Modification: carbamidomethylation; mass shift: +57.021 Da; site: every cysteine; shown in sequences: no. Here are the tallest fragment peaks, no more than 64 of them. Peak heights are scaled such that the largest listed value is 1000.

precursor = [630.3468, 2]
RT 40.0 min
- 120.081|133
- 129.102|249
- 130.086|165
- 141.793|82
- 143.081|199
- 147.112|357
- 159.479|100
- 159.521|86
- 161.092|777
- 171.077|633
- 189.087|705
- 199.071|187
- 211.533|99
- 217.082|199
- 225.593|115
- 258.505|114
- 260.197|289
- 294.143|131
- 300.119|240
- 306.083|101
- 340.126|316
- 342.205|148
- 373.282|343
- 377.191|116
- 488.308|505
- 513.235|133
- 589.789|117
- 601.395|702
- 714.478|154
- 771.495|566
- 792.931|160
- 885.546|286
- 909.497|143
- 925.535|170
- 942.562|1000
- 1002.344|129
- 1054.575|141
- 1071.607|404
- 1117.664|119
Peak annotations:
129.102 y1-H2O
130.086 y1-NH3
147.112 y1
161.092 a2
171.077 b2-H2O
189.087 b2
199.071 internal SE-H2O
217.082 internal SE
260.197 y2
300.119 b3-H2O
342.205 internal LLD
373.282 y3
488.308 y4
601.395 y5
714.478 y6
771.495 y7
885.546 y8
925.535 y9-NH3
942.562 y9
1054.575 y10-NH3
1071.607 y10
Peptide: TSEGNGLLDLLK
Match confidence: 50%
Lower-ranked matches: TSEGNGLIDLLK (prob. 50%)
These differ only by I and L, which have the same mass.

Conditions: The proteins had been digested by trypsin. Instrument: Q Exactive HF, HCD.